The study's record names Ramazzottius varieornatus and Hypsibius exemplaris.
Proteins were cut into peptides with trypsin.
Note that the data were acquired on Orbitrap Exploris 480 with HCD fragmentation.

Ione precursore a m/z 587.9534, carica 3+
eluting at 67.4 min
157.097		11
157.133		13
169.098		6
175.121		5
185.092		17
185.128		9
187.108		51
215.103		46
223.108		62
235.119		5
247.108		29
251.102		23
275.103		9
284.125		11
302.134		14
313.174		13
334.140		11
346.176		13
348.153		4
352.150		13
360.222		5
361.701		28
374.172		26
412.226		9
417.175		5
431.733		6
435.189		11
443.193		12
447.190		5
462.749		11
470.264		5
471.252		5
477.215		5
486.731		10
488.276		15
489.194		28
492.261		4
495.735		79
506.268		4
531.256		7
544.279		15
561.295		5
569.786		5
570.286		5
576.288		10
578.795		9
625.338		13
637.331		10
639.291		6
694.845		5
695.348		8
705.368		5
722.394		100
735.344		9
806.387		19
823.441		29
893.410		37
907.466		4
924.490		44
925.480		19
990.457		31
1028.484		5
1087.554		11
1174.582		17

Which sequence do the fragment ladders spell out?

Neutral precursor mass: 1760.838 Da, from m/z 587.9534 at charge 3+.

The y-ion series, read from the C-terminus, with a start of 19.018 (water plus a proton):
y? 360.222: +341.204 = a gap, left open
y? 488.276: +128.054 = Q
y? 625.338: +137.062 = H
y? 722.394: +97.056 = P
y? 823.441: +101.047 = T
y? 924.490: +101.049 = T
y? 1087.554: +163.064 = Y
y? 1174.582: +87.028 = S
End of the y ladder to MH+: 587.26 = a gap, left open

b ladder (N-terminus first), start = proton (1.007):
b? 275.103: +274.096 = a gap, left open
b? 374.172: +99.069 = V
b? 489.194: +115.022 = D

Given the precursor mass, the b ion at 489.194 and the y ion at 1174.582 break bonds that are 99.08 apart: V

These steps get as far as <274.096>VDVSYTTPHQ<341.204>, leaving the gaps open.

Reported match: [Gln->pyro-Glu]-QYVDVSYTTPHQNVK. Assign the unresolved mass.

- [Gln->pyro-Glu]-QY: calculated 274.095, observed 274.096
- NVK: calculated 341.206, observed 341.204
Peptide mass: 1760.837 Da (calculated).

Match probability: 99%
Peaks accounted for:
ion	m/z
internal VS-H2O	169.098
internal VS	187.108
internal VD	215.103
internal SY-CO	223.108
internal PH	235.119
a2	247.108
internal SY	251.102
b2	275.103
internal DVS-H2O	284.125
internal DVS	302.134
y5++	313.174
internal SYT-H2O	334.140
a3	346.176
internal SYT	352.150
y3	360.222
y6++	361.701
b3	374.172
y7++	412.226
y8++	462.749
y4-NH3	471.252
y4	488.276
b4	489.194
y9++	544.279
internal PHQNV	576.288
y10-H2O++	578.795
y5	625.338
y11++	637.331
y12++	694.845
y12++ 13C	695.348
y6-NH3	705.368
y6	722.394
y7	823.441
y8-NH3	907.466
y8	924.490
y9	1087.554
y10	1174.582